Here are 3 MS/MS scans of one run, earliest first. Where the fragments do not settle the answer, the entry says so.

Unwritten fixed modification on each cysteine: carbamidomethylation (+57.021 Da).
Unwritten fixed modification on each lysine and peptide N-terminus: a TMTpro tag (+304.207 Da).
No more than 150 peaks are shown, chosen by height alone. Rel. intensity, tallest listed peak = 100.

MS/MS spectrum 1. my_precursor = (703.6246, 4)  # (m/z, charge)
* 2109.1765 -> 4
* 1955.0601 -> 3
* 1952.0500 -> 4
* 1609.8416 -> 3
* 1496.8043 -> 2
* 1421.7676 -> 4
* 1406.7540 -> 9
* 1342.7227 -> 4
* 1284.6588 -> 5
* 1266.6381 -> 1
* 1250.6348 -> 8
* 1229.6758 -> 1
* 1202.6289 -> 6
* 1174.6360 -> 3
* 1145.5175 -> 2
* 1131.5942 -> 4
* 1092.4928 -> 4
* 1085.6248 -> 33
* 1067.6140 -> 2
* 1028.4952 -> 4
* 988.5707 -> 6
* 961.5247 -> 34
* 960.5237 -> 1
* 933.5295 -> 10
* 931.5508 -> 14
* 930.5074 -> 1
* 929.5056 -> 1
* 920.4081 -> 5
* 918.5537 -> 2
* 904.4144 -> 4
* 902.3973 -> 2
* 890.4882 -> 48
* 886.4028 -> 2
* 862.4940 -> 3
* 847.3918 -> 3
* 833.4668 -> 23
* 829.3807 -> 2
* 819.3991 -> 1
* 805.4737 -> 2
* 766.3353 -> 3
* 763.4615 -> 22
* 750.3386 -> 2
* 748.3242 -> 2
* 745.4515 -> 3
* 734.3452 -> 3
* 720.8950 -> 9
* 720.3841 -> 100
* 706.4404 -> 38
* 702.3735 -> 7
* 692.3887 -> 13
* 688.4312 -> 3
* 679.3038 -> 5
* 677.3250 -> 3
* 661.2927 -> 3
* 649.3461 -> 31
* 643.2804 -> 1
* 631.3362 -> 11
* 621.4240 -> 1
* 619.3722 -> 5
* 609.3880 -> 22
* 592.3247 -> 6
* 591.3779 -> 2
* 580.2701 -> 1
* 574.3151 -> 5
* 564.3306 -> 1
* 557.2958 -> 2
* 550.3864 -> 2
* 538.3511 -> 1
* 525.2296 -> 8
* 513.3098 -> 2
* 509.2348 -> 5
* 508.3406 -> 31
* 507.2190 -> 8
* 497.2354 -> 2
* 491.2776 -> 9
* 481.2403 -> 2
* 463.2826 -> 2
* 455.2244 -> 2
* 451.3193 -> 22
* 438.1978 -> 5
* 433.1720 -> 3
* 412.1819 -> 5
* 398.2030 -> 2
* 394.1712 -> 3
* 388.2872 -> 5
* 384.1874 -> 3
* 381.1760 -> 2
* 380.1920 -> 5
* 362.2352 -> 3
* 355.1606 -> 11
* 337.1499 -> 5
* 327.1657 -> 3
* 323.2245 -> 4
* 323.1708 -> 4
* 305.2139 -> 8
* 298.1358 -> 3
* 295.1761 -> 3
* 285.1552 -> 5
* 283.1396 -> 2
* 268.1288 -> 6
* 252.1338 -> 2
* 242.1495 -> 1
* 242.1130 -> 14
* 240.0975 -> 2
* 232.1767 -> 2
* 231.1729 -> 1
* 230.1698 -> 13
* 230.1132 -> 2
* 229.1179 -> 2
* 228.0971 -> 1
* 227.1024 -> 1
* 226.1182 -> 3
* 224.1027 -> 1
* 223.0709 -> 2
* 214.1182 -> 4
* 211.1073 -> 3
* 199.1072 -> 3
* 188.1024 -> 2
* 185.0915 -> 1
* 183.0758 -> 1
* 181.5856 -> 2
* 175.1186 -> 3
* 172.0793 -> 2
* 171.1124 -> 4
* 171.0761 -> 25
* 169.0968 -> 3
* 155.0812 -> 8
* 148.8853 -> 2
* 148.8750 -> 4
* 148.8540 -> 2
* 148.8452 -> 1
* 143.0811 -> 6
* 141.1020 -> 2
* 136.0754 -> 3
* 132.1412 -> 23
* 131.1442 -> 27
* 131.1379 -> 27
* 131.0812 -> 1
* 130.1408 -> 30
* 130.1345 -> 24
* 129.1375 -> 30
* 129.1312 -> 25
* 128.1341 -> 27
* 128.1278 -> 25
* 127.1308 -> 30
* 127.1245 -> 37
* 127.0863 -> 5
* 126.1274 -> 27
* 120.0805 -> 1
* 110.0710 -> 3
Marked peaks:
720.3841,b5
890.4882,b7
706.4404,y4
127.1245,reporter ion
961.5247,b8
1085.6248,y9
649.3461,b4
508.3406,y2
127.1308,reporter ion
129.1375,reporter ion
130.1408,reporter ion
126.1274,reporter ion
128.1341,reporter ion
131.1442,reporter ion
131.1379,reporter ion
129.1312,reporter ion
171.0761,internal P(+15.99)G
128.1278,reporter ion
130.1345,reporter ion
132.1412,reporter ion
833.4668,b6
609.3880,y3
763.4615,y5
451.3193,y1
931.5508,y7
242.1130,internal GAP(+15.99)
692.3887,a5
631.3362,b4-H2O
355.1606,internal P(+15.99)GAP(+15.99)
933.5295,a8
491.2776,b2
305.2139,intact tag
155.0812,internal GP
525.2296,internal P(+15.99)GPP(+15.99)GS
592.3247,b3
268.1288,internal P(+15.99)GP
1202.6289,b11
988.5707,y8
143.0811,internal P(+15.99)G-CO
127.0863,internal GP-CO
412.1819,internal P(+15.99)GAP(+15.99)G
438.1978,internal P(+15.99)GPP(+15.99)G
380.1920,internal PGPAG
509.2348,internal P(+15.99)GAP(+15.99)GP
574.3151,b3-H2O
171.1124,internal LG
323.1708,internal PGPA
1131.5942,b10
1421.7676,y13-H2O
1342.7227,y12
362.2352,b1
745.4515,y5-H2O
1609.8416,y15
169.0968,internal PA
862.4940,a7
688.4312,y4-H2O
226.1182,internal GPA
1174.6360,a11
327.1657,internal AGPT
199.1072,internal PT
211.1073,internal PP(+15.99)
283.1396,internal GPAG
805.4737,a6
252.1338,internal PGP
591.3779,y3-H2O
381.1760,internal P(+15.99)GPP(+15.99)
1496.8043,y14
141.1020,internal PA-CO
481.2403,internal PAGPTG
230.1132,internal TGA
1067.6140,y9-H2O
463.2826,a2
172.0793,internal P(+15.99)G iso1
564.3306,a3
185.0915,internal AP(+15.99)
1229.6758,y11
242.1495,internal GAL
Candidate: GETGALGAP(+15.99)GAP(+15.99)GPP(+15.99)GSPGPAGPTGK (medium, 70%) or none of these (very low, 30%)

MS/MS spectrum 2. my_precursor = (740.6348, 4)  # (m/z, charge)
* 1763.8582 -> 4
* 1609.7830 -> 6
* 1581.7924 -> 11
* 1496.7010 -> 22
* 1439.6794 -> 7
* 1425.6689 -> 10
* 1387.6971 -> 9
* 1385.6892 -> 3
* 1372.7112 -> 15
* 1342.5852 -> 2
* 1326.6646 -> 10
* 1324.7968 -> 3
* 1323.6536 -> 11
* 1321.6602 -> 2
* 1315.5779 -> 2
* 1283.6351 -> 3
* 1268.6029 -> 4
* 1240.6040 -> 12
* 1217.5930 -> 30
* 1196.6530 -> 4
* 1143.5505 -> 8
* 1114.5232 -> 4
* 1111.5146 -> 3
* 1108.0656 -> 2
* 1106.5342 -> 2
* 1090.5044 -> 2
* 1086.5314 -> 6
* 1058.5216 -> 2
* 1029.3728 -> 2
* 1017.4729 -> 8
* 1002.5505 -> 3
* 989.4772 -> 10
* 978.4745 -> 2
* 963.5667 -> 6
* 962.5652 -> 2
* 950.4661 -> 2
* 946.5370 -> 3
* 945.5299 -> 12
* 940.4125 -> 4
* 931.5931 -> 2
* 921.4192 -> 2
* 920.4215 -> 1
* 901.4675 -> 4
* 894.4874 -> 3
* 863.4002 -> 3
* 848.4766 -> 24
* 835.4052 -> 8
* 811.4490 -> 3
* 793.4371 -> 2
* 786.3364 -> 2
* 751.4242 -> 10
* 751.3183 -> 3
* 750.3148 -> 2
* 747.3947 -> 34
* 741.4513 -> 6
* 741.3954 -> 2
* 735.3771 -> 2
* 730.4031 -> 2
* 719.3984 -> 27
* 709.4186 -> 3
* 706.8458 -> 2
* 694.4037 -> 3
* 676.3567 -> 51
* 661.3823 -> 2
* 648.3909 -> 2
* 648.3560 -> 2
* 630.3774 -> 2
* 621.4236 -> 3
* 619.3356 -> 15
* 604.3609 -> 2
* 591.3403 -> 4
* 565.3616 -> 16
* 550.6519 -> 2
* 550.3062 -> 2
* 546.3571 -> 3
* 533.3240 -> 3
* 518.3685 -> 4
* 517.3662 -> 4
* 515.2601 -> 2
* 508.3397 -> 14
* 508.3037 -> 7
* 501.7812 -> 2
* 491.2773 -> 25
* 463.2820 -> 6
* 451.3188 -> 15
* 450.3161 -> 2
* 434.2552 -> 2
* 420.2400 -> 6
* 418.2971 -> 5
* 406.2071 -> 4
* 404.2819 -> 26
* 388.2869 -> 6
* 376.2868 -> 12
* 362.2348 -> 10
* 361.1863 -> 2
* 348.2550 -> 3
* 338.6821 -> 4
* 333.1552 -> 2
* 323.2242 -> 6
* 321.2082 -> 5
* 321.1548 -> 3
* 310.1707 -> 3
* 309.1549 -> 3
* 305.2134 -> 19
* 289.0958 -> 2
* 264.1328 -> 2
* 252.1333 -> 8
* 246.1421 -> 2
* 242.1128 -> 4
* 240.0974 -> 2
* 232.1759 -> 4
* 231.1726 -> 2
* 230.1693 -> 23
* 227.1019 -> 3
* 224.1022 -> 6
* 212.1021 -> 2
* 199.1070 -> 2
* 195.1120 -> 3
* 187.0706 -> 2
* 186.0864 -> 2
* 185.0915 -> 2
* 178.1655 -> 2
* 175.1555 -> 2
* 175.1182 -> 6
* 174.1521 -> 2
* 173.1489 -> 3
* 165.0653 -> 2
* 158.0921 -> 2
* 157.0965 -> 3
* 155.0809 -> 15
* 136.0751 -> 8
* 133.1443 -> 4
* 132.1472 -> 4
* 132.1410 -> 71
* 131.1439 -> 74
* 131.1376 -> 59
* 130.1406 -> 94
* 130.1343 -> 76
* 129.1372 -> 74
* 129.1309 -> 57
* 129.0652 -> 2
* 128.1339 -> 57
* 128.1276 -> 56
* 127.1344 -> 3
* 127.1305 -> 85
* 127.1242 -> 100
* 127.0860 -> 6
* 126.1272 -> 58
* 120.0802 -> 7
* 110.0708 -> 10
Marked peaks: nothing assigned
Candidate: no reliable match

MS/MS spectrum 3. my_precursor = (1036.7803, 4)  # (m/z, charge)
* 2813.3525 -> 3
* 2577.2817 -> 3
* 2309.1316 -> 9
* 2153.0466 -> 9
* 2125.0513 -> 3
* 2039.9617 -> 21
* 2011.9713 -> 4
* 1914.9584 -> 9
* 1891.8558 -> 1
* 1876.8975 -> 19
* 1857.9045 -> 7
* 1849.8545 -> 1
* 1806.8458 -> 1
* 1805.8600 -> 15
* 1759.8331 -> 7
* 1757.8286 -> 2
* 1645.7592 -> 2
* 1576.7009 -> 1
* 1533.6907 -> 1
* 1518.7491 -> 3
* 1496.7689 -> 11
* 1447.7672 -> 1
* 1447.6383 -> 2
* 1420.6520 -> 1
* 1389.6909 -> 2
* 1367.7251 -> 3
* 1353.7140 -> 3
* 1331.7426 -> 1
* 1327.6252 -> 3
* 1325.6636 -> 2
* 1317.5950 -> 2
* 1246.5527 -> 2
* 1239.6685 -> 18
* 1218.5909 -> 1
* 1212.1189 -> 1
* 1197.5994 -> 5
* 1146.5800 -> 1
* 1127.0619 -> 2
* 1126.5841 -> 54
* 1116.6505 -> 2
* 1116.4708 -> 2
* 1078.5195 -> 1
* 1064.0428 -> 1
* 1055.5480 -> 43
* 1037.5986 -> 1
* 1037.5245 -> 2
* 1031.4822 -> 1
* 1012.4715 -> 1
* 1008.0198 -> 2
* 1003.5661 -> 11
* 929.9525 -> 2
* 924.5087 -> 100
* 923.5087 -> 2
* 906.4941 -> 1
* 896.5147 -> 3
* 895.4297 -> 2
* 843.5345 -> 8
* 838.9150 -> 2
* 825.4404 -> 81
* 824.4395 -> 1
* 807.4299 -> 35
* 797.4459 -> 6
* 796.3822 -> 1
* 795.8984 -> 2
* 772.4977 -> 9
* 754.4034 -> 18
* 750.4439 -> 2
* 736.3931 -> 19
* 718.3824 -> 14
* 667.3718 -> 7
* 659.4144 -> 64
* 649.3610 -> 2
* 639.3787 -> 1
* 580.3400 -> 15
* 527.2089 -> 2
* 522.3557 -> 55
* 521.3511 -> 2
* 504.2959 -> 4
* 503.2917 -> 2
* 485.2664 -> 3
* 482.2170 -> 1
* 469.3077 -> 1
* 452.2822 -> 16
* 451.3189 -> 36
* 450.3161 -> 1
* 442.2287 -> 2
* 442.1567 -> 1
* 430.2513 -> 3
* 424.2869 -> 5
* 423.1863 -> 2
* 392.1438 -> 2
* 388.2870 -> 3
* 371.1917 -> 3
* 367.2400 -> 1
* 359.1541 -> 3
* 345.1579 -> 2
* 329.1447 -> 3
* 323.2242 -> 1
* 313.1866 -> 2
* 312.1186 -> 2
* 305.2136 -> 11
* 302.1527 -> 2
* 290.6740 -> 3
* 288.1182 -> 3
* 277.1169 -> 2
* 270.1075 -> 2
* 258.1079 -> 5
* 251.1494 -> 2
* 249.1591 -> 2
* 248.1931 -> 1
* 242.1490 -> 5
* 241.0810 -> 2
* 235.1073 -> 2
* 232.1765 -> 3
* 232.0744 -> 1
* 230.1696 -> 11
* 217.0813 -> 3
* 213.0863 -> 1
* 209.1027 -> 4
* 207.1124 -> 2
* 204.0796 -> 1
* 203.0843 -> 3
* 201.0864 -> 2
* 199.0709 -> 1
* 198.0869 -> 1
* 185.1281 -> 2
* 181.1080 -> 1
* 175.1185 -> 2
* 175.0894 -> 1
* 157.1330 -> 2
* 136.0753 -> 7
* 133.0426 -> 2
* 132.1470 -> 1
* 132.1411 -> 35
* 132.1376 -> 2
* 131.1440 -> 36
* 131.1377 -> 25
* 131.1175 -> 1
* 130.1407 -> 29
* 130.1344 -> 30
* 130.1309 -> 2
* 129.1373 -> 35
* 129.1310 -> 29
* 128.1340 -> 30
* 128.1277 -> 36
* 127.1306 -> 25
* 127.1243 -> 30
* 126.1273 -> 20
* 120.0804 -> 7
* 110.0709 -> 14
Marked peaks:
924.5087,b6
825.4404,b5
659.4144,y3
522.3557,y2
1126.5841,b8
1055.5480,b7
451.3189,y1
131.1440,reporter ion
128.1277,reporter ion
129.1373,reporter ion
807.4299,b5-H2O
132.1411,reporter ion
127.1243,reporter ion
130.1344,reporter ion
128.1340,reporter ion
129.1310,reporter ion
130.1407,reporter ion
131.1377,reporter ion
127.1306,reporter ion
2039.9617,b16
126.1273,reporter ion
736.3931,b4-H2O
1876.8975,b15
1239.6685,b9
754.4034,b4
452.2822,b1
1805.8600,b14
580.3400,b2
110.0709,imm(H)
305.2136,intact tag
1003.5661,y6
2309.1316,b19
2153.0466,b17
772.4977,y4
843.5345,y5
136.0753,imm(Y)
667.3718,b3
120.0804,imm(F)
797.4459,a5
424.2869,a1
242.1490,internal LQ
209.1027,internal HA
2011.9713,a16
896.5147,a6
1518.7491,b11
2813.3525,b23
203.0843,internal MA
359.1541,internal ASEA
288.1182,internal ASE
1367.7251,b10
217.0813,internal SE
2125.0513,a17
207.1124,internal AY-CO
649.3610,b3-H2O
1116.6505,y7
157.1330,internal AL-CO
313.1866,internal ALQ
251.1494,internal IH
185.1281,internal AL
302.1527,internal AVM
270.1075,internal ASE-H2O
277.1169,internal FE
345.1579,internal LCA
201.0864,internal EA
235.1073,internal AY
133.0426,imm(C(cam))
132.1376,reporter ion
392.1438,internal FED
130.1309,reporter ion
482.2170,internal CAIH
181.1080,internal HA-CO
639.3787,a3
132.1470,reporter ion
232.0744,internal CA
199.0709,internal SE-H2O
204.0796,internal CA-CO
906.4941,b6-H2O
1331.7426,y9
175.0894,internal MA-CO
Candidate: FQSSAVMALQEASEAYLVGLFEDTNLCAIHAK with a sodium ion in place of a proton (+21.982 Da); the site is not settled (fairly high, 90%)

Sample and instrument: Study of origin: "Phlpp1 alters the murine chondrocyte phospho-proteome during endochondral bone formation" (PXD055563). Origin (species): Mus musculus. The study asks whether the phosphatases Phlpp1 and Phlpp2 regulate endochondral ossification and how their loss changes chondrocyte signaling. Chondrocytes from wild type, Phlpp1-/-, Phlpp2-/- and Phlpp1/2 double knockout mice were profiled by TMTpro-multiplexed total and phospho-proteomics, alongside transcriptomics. Conditions of this sample: material: chondrocytes; extract: total protein (unenriched); fraction: 12. The digest was prepared with trypsin. Instrument for these spectra: Orbitrap Fusion Lumos.